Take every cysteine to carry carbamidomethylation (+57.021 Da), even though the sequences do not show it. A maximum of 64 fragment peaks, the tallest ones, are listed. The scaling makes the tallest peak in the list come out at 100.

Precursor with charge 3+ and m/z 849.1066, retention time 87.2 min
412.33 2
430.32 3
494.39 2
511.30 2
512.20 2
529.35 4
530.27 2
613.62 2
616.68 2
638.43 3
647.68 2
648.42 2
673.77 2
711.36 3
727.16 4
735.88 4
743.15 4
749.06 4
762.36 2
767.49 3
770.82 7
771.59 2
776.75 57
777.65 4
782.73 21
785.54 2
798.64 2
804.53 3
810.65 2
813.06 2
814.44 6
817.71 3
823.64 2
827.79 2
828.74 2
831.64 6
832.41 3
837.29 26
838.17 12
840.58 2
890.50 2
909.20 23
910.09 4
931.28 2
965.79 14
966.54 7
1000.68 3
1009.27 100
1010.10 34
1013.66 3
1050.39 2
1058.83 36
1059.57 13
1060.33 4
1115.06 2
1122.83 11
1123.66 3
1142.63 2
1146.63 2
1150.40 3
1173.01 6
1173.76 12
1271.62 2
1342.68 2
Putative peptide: VTTQVSIENVEIGVADKDQTTAAR, probability 0.99
Mods: none; Formula: C106H181N31O41; Precursor error: -2.0 ppm; Intensity explained: 58%; Bonds covered: 7 of 23; Observed mass: 2544.298 Da; Order taken from the database: V1-T2, E8-T21, A22-R24
Peak labels:
412.33 2 unknown
430.32 3 b4
494.39 2 unknown
511.30 2 unknown
512.20 2 unknown
529.35 4 b5
530.27 2 b5 13C
613.62 2 unknown
616.68 2 unknown
638.43 3 unknown
647.68 2 unknown
648.42 2 unknown
673.77 2 unknown
711.36 3 b7-H2O
727.16 4 unknown
735.88 4 unknown
743.15 4 unknown
749.06 4 unknown
762.36 2 unknown
767.49 3 unknown
770.82 7 unknown
771.59 2 unknown
776.75 57 y22-H2O(3+) or y22-NH3(3+)
777.65 4 unknown
782.73 21 y22(3+)
785.54 2 unknown
798.64 2 unknown
804.53 3 unknown
810.65 2 unknown
813.06 2 unknown
814.44 6 unknown
817.71 3 unknown
823.64 2 unknown
827.79 2 unknown
828.74 2 unknown
831.64 6 unknown
832.41 3 unknown
837.29 26 unknown
838.17 12 unknown
840.58 2 unknown
890.50 2 unknown
909.20 23 y17(2+)
910.09 4 unknown
931.28 2 unknown
965.79 14 y18(2+)
966.54 7 unknown
1000.68 3 unknown
1009.27 100 y19(2+)
1010.10 34 unknown
1013.66 3 unknown
1050.39 2 unknown
1058.83 36 y20(2+)
1059.57 13 y10-NH3
1060.33 4 unknown
1115.06 2 b21(2+)
1122.83 11 y21(2+)
1123.66 3 unknown
1142.63 2 unknown
1146.63 2 unknown
1150.40 3 unknown
1173.01 6 y22(2+)
1173.76 12 unknown
1271.62 2 unknown
1342.68 2 unknown

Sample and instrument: In terms of species, the sample is from Magallana gigas. Sample conditions: material: gill mitochondria; extract: phosphoprotein-enriched mitochondrial proteins. enzyme=trypsin. Peptides were fragmented with CID. Low-resolution MS/MS; allow 0.5 m/z on fragment masses.